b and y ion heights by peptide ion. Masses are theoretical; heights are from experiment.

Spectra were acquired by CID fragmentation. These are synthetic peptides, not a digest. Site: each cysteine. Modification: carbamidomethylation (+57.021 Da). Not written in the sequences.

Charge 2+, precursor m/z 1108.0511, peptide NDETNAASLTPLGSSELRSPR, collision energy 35
(359.12 m/z, 20) "b3"; (628.39 m/z, 70) "y5"; (650.35 m/z, 10) "y12++"; (706.90 m/z, 20) "y13++"; (750.41 m/z, 20) "y14++";
(785.93 m/z, 20) "y15++"; (821.45 m/z, 50) "y16++"; (878.47 m/z, 30) "y17++"; (928.99 m/z, 210) "y18++"; (972.47 m/z, 20) "b19++";
(988.52 m/z, 10) "y9"; (993.52 m/z, 1000) "y19++"; (1017.45 m/z, 10) "b10"; (1051.03 m/z, 20) "y20++"; (1198.65 m/z, 40) "y11";
(1299.70 m/z, 20) "y12"; (1856.90 m/z, 20) "b18"; (1943.93 m/z, 10) "b19"

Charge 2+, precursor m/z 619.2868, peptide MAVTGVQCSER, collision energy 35
(175.12 m/z, 34) "y1"; (203.08 m/z, 153) "b2"; (302.15 m/z, 305) "b3"; (304.16 m/z, 85) "y2"; (389.68 m/z, 34) "y6++";
(391.19 m/z, 136) "y3"; (403.20 m/z, 237) "b4"; (418.19 m/z, 17) "y7++"; (460.22 m/z, 186) "b5"; (468.71 m/z, 203) "y8++";
(518.25 m/z, 898) "y9++"; (551.22 m/z, 356) "y4"; (553.77 m/z, 119) "y10++"; (559.29 m/z, 339) "b6"; (679.28 m/z, 729) "y5";
(687.35 m/z, 119) "b7"; (778.35 m/z, 322) "y6"; (835.37 m/z, 966) "y7"; (847.38 m/z, 102) "b8"; (934.41 m/z, 34) "b9";
(936.42 m/z, 1000) "y8"; (1035.49 m/z, 203) "y9"; (1063.45 m/z, 68) "b10"; (1106.53 m/z, 51) "y10"

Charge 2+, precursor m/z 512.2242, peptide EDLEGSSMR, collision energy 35
(175.12 m/z, 60) "y1"; (245.08 m/z, 60) "b2"; (306.16 m/z, 100) "y2"; (333.65 m/z, 30) "y6++"; (358.16 m/z, 90) "b3";
(390.19 m/z, 120) "y7++"; (393.19 m/z, 400) "y3"; (447.70 m/z, 40) "y8++"; (480.22 m/z, 270) "y4"; (487.20 m/z, 130) "b4";
(537.24 m/z, 1000) "y5"; (544.22 m/z, 20) "b5"; (631.26 m/z, 30) "b6"; (666.29 m/z, 370) "y6"; (718.29 m/z, 20) "b7";
(779.37 m/z, 150) "y7"; (849.33 m/z, 20) "b8"; (894.40 m/z, 20) "y8"

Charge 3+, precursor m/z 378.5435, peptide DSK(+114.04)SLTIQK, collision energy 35
(147.11 m/z, 50) "y1"; (194.63 m/z, 20) "y3++"; (203.07 m/z, 110) "b2"; (223.11 m/z, 50) "b3++"; (245.16 m/z, 200) "y4++";
(266.62 m/z, 70) "b4++"; (275.17 m/z, 60) "y2"; (301.70 m/z, 80) "y5++"; (323.16 m/z, 560) "b5++"; (345.21 m/z, 120) "y6++";
(388.26 m/z, 250) "y3"; (430.23 m/z, 30) "b7++"; (445.20 m/z, 90) "b3"; (466.28 m/z, 160) "y7++"; (489.30 m/z, 1000) "y4";
(494.26 m/z, 130) "b8++"; (509.80 m/z, 290) "y8++"; (532.24 m/z, 50) "b4"; (602.39 m/z, 60) "y5"; (645.32 m/z, 60) "b5";
(689.42 m/z, 50) "y6"; (746.37 m/z, 20) "b6"

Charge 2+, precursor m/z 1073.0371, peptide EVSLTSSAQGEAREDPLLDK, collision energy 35
(375.22 m/z, 40) "y3"; (488.31 m/z, 10) "y4"; (585.36 m/z, 620) "y5"; (658.83 m/z, 20) "b13++"; (700.39 m/z, 30) "y6";
(764.88 m/z, 10) "y14++"; (808.40 m/z, 30) "y15++"; (829.43 m/z, 20) "y7"; (858.92 m/z, 30) "y16++"; (885.93 m/z, 30) "b17++";
(915.47 m/z, 30) "y17++"; (942.47 m/z, 30) "b18++"; (958.98 m/z, 80) "y18++"; (960.46 m/z, 20) "b10"; (985.53 m/z, 30) "y8";
(999.98 m/z, 60) "b19++"; (1008.52 m/z, 60) "y19++"; (1056.57 m/z, 110) "y9"; (1185.61 m/z, 20) "y10"; (1242.63 m/z, 70) "y11";
(1316.64 m/z, 30) "b13"; (1370.69 m/z, 30) "y12"; (1441.73 m/z, 30) "y13"; (1445.69 m/z, 50) "b14"; (1528.76 m/z, 20) "y14";
(1560.71 m/z, 1000) "b15"; (1615.79 m/z, 40) "y15"; (1716.84 m/z, 20) "y16"; (1770.85 m/z, 40) "b17"; (1883.93 m/z, 40) "b18";
(1998.96 m/z, 30) "b19"

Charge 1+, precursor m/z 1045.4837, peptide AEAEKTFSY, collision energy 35
(401.17 m/z, 310) "b4"; (416.18 m/z, 10) "y3"; (517.23 m/z, 20) "y4"; (529.26 m/z, 310) "b5"; (630.31 m/z, 750) "b6";
(645.32 m/z, 340) "y5"; (774.37 m/z, 190) "y6"; (777.38 m/z, 1000) "b7"; (845.40 m/z, 450) "y7"; (864.41 m/z, 950) "b8";
(974.45 m/z, 20) "y8"

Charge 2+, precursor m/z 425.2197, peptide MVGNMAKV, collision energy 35
(231.12 m/z, 280) "b2"; (246.18 m/z, 40) "y2"; (288.14 m/z, 10) "b3"; (317.22 m/z, 40) "y3"; (366.68 m/z, 60) "b7++";
(402.18 m/z, 60) "b4"; (448.26 m/z, 30) "y4"; (533.22 m/z, 20) "b5"; (562.30 m/z, 20) "y5"; (604.26 m/z, 70) "b6";
(619.32 m/z, 1000) "y6"; (718.39 m/z, 160) "y7"; (732.35 m/z, 90) "b7"

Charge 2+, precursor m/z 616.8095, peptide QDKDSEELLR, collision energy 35
(175.12 m/z, 156) "y1"; (244.09 m/z, 111) "b2"; (287.63 m/z, 89) "b5++"; (288.20 m/z, 156) "y2"; (330.19 m/z, 44) "y5++";
(352.15 m/z, 22) "b6++"; (372.19 m/z, 89) "b3"; (373.71 m/z, 178) "y6++"; (401.29 m/z, 311) "y3"; (416.67 m/z, 67) "b7++";
(431.22 m/z, 67) "y7++"; (473.21 m/z, 67) "b8++"; (487.21 m/z, 200) "b4"; (495.27 m/z, 1000) "y8++"; (529.75 m/z, 22) "b9++";
(530.33 m/z, 622) "y4"; (552.78 m/z, 133) "y9++"; (574.25 m/z, 222) "b5"; (659.37 m/z, 222) "y5"; (703.29 m/z, 156) "b6";
(746.40 m/z, 911) "y6"; (832.33 m/z, 89) "b7"; (861.43 m/z, 800) "y7"; (945.42 m/z, 67) "b8"; (989.53 m/z, 400) "y8";
(1058.50 m/z, 222) "b9"; (1104.55 m/z, 44) "y9"

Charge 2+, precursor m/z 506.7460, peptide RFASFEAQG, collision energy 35
(204.10 m/z, 60) "y2"; (275.14 m/z, 40) "y3"; (304.18 m/z, 20) "b2"; (369.68 m/z, 40) "b6++"; (375.21 m/z, 30) "b3";
(404.18 m/z, 50) "y4"; (405.20 m/z, 720) "b7++"; (462.25 m/z, 50) "b4"; (469.23 m/z, 1000) "b8++"; (551.25 m/z, 10) "y5";
(609.31 m/z, 130) "b5"; (638.28 m/z, 30) "y6"; (709.32 m/z, 20) "y7"; (738.36 m/z, 340) "b6"; (809.39 m/z, 240) "b7"

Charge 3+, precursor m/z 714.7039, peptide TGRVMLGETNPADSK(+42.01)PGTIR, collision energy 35
(272.17 m/z, 20) "y5++"; (273.15 m/z, 10) "b5++"; (288.20 m/z, 20) "y2"; (357.22 m/z, 10) "y6++"; (389.25 m/z, 10) "y3";
(400.73 m/z, 10) "y7++"; (414.25 m/z, 10) "b4"; (446.27 m/z, 30) "y4"; (458.25 m/z, 20) "y8++"; (473.24 m/z, 20) "b9++";
(530.27 m/z, 80) "b10++"; (542.29 m/z, 280) "y10++"; (543.32 m/z, 1000) "y5"; (545.29 m/z, 40) "b5"; (578.79 m/z, 40) "b11++";
(599.31 m/z, 60) "y11++"; (614.31 m/z, 110) "b12++"; (649.84 m/z, 30) "y12++"; (658.37 m/z, 50) "b6"; (671.82 m/z, 190) "b13++";
(742.87 m/z, 10) "y14++"; (799.41 m/z, 20) "y15++"; (800.46 m/z, 870) "y7"; (844.43 m/z, 40) "b8"; (848.92 m/z, 10) "b16++";
(877.43 m/z, 30) "b17++"; (914.47 m/z, 20) "y17++"; (915.49 m/z, 160) "y8"; (927.95 m/z, 50) "b18++"; (945.48 m/z, 50) "b9";
(984.50 m/z, 60) "b19++"; (986.53 m/z, 40) "y9"; (1059.53 m/z, 190) "b10"; (1083.58 m/z, 110) "y10"; (1227.61 m/z, 10) "b12";
(1298.67 m/z, 10) "y12"; (1599.78 m/z, 10) "b15"

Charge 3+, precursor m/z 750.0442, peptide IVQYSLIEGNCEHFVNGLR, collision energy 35
(341.22 m/z, 100) "b3"; (459.27 m/z, 10) "y4"; (486.26 m/z, 20) "y8++"; (504.28 m/z, 50) "b4"; (558.34 m/z, 10) "y5";
(566.27 m/z, 80) "y9++"; (591.31 m/z, 60) "b5"; (623.29 m/z, 110) "y10++"; (651.80 m/z, 630) "y11++"; (704.40 m/z, 120) "b6";
(705.40 m/z, 60) "y6"; (716.33 m/z, 490) "y12++"; (772.87 m/z, 680) "y13++"; (817.48 m/z, 110) "b7"; (829.41 m/z, 280) "y14++";
(842.46 m/z, 20) "y7"; (872.93 m/z, 500) "y15++"; (895.43 m/z, 20) "b15++"; (946.52 m/z, 150) "b8"; (952.45 m/z, 30) "b16++";
(954.46 m/z, 870) "y16++"; (1003.55 m/z, 40) "b9"; (1018.49 m/z, 1000) "y17++"; (1037.51 m/z, 20) "b18++"; (1068.02 m/z, 80) "y18++";
(1117.59 m/z, 20) "b10"

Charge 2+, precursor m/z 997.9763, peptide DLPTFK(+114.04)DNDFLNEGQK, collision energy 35
(332.19 m/z, 20) "y3"; (461.24 m/z, 20) "y4"; (575.28 m/z, 60) "y5"; (688.36 m/z, 40) "y6"; (711.34 m/z, 10) "y11++";
(784.87 m/z, 30) "y12++"; (816.43 m/z, 20) "b6"; (835.43 m/z, 80) "y7"; (883.92 m/z, 1000) "y14++"; (931.45 m/z, 30) "b7";
(940.46 m/z, 60) "y15++"; (950.46 m/z, 30) "y8"; (1064.50 m/z, 60) "y9"; (1160.52 m/z, 20) "b9"; (1179.53 m/z, 110) "y10";
(1307.59 m/z, 10) "b10"; (1420.67 m/z, 20) "b11"; (1421.67 m/z, 90) "y11"; (1568.73 m/z, 20) "y12"; (1663.76 m/z, 10) "b13"

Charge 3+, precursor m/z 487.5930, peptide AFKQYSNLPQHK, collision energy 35
(147.11 m/z, 10) "y1"; (219.11 m/z, 50) "b2"; (255.15 m/z, 70) "y4++"; (284.17 m/z, 50) "y2"; (311.69 m/z, 40) "y5++";
(347.21 m/z, 20) "b3"; (363.18 m/z, 60) "b6++"; (368.71 m/z, 30) "y6++"; (412.23 m/z, 100) "y3"; (420.21 m/z, 80) "b7++";
(475.27 m/z, 60) "b4"; (476.75 m/z, 190) "b8++"; (509.28 m/z, 1000) "y4"; (557.79 m/z, 80) "y9++"; (589.30 m/z, 30) "b10++";
(621.83 m/z, 330) "y10++"; (622.37 m/z, 370) "y5"; (638.33 m/z, 40) "b5"; (657.83 m/z, 70) "b11++"; (695.37 m/z, 80) "y11++";
(725.36 m/z, 20) "b6"; (736.41 m/z, 70) "y6"; (823.44 m/z, 40) "y7"; (839.40 m/z, 140) "b7"; (952.49 m/z, 40) "b8"